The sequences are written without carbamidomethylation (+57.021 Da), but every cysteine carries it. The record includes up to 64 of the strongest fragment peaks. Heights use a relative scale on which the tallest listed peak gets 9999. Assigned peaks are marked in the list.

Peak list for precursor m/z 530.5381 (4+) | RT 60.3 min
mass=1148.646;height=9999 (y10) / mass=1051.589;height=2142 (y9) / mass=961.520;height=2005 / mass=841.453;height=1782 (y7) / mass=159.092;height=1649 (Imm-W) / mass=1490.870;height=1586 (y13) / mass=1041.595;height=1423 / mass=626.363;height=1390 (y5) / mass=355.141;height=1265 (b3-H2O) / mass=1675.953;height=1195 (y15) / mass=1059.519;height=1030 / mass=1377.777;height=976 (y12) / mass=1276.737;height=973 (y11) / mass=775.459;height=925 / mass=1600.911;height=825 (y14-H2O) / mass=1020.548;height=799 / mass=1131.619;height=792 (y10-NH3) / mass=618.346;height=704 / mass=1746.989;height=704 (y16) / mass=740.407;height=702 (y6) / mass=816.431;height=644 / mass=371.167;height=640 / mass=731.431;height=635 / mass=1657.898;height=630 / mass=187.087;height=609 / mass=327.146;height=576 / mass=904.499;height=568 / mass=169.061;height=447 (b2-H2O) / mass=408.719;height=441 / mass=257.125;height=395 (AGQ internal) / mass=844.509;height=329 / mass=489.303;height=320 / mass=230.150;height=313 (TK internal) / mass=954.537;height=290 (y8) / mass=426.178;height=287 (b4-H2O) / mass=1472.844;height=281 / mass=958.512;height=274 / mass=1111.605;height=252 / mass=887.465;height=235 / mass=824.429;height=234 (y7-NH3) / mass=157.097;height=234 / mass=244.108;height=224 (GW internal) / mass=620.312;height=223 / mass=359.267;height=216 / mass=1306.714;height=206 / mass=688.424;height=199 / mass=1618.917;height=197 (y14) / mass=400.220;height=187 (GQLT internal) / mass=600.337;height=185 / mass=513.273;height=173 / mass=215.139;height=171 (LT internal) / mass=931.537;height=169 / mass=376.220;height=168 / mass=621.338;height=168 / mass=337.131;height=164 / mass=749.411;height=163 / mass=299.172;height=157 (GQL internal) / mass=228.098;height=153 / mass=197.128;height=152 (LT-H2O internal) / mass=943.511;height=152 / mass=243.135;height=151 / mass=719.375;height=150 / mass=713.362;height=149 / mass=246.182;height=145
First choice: EGWAGQLTKPPITNPRPEK (0.99)
Mods: none; Calculated mass: 2118.1222 Da; Precursor mass error: +0.5 ppm; Bond coverage: 12 of 18; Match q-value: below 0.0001; Measured neutral mass: 2118.123 Da; Stretches of unproven order: E1-W3, P15-K19
Probable co-eluting peptide: QSIIELTQK, charge 2, m/z 530.31; its peaks: y3 376.220, y4 489.303, y5 618.346, y6 731.431, y7 844.509

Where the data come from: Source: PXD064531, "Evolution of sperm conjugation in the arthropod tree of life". Sample conditions: organism: Cuerna striata; material: spermatostyles (pooled from several males); extract: SDS-PAGE gel slice, in-gel tryptic digest; fraction: gel slice 3. For digestion, trypsin was used. The measurements were made on Orbitrap Fusion Lumos.